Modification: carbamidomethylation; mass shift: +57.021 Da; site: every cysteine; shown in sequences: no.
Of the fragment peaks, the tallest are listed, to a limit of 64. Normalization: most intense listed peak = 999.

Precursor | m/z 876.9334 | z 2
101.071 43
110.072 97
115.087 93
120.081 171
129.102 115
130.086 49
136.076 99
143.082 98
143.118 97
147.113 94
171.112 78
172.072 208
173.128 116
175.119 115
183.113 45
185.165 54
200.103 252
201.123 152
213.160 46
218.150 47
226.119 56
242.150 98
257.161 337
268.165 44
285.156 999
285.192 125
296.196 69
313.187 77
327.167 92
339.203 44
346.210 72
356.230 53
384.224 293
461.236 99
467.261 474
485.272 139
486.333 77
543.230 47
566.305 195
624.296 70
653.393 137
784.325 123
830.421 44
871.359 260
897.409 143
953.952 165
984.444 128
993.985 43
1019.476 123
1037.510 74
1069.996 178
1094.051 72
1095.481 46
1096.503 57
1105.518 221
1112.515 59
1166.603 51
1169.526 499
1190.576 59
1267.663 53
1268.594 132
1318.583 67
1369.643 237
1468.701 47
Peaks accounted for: 101.071 = immonium Q; 129.102 = y1-H2O; 130.086 = y1-NH3; 136.076 = immonium Y; 147.113 = y1; 172.072 = b2; 185.165 = int. LV-CO; 200.103 = int. QA; 201.123 = y2-NH3; 213.160 = int. LV; 218.150 = y2; 242.150 = int. QL; 257.161 = a3; 285.156 = b3; 346.210 = y3; 356.230 = a4; 384.224 = b4; 461.236 = y4; 467.261 = b5-H2O; 485.272 = b5; 624.296 = y5; 784.325 = y6; 871.359 = y7; 984.444 = y8; 1095.481 = y9-NH3; 1112.515 = y9; 1169.526 = y10; 1268.594 = y11; 1369.643 = y12; 1468.701 = y13
Candidate: (+43.01)-GALVTVGQLSCYDQAK, probability 0.99
Modified residues: carbamylation on the N-terminus | Formula: C74H121N21O26S | Monoisotopic mass: 1751.8512 Da | Matched intensity: 62% | Source protein: Mitochondrial dicarboxylate carrier (SLC25A10, Q9UBX3) | Residues: 171-186 | Organism: Homo sapiens

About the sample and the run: Source organism: Homo sapiens. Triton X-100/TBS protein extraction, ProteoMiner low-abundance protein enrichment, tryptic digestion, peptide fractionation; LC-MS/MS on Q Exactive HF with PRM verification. The sample: material: liver tissue; method: LC-MS/MS, Q Exactive HF. Digestion protease: trypsin. Peptide fragmentation: HCD.